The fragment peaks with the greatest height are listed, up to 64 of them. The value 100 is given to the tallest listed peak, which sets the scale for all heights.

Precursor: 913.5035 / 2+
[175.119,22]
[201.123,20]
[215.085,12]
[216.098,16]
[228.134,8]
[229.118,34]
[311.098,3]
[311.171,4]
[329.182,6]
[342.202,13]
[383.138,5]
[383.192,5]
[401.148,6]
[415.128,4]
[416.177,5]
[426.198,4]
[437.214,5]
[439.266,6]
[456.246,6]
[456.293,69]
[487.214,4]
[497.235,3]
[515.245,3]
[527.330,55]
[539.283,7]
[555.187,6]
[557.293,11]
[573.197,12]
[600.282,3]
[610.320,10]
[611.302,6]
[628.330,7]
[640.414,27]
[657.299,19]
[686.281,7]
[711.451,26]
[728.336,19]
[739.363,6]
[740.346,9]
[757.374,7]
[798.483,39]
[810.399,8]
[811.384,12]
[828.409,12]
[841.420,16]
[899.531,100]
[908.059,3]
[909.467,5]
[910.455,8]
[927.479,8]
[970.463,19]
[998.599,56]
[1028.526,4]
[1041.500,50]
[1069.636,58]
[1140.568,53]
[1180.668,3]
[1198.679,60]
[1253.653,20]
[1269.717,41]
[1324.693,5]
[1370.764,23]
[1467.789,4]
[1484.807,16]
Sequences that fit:
1. DLLNTAEAVTSAIAPALR: 99%
Mods: none
Chemical formula: C79H136N22O27
Monoisotopic mass: 1824.9945 Da
Matched intensity: 74%
Cleavages seen: 14 of 17
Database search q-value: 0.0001
Source protein: aspartate kinase (lysC, P74569)
Location: 321-338
Organism: Synechocystis sp.
Precursor neutral mass: 1824.992 Da
Ions assigned:
[175.119,22] [y1]
[201.123,20] [a2]
[215.085,12] [?]
[216.098,16] [internal NT]
[228.134,8] [internal LN]
[229.118,34] [b2]
[311.098,3] [?]
[311.171,4] [internal LNT-H2O]
[329.182,6] [internal LNT]
[342.202,13] [b3]
[383.138,5] [?]
[383.192,5] [?]
[401.148,6] [?]
[415.128,4] [?]
[416.177,5] [internal NTAE]
[426.198,4] [?]
[437.214,5] [?]
[439.266,6] [y4-NH3]
[456.246,6] [b4]
[456.293,69] [y4]
[487.214,4] [?]
[497.235,3] [?]
[515.245,3] [?]
[527.330,55] [y5]
[539.283,7] [b5-H2O]
[555.187,6] [?]
[557.293,11] [b5]
[573.197,12] [?]
[600.282,3] [?]
[610.320,10] [b6-H2O]
[611.302,6] [b6-NH3]
[628.330,7] [b6]
[640.414,27] [y6]
[657.299,19] [?]
[686.281,7] [?]
[711.451,26] [y7]
[728.336,19] [?]
[739.363,6] [b7-H2O]
[740.346,9] [b7-NH3]
[757.374,7] [b7]
[798.483,39] [y8]
[810.399,8] [b8-H2O]
[811.384,12] [b8-NH3]
[828.409,12] [b8]
[841.420,16] [?]
[899.531,100] [y9]
[908.059,3] [?]
[909.467,5] [b9-H2O]
[910.455,8] [b9-NH3]
[927.479,8] [b9]
[970.463,19] [?]
[998.599,56] [y10]
[1028.526,4] [b10]
[1041.500,50] [?]
[1069.636,58] [y11]
[1140.568,53] [?]
[1180.668,3] [y12-H2O]
[1198.679,60] [y12]
[1253.653,20] [?]
[1269.717,41] [y13]
[1324.693,5] [?]
[1370.764,23] [y14]
[1467.789,4] [?]
[1484.807,16] [y15]

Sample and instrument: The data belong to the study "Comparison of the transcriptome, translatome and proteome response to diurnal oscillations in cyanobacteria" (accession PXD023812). Sample species: Synechocystis sp. PCC 6803 substr. GT-I. Sample details: strain: PCC 6803 substrain GT-I; material: cells; medium: BG-11; setting: turbidostat photobioreactor, artificial day-night light regime, 7% CO2. Digestion protease: trypsin. The measurements used Q Exactive HF as the mass spectrometer and HCD for fragmentation.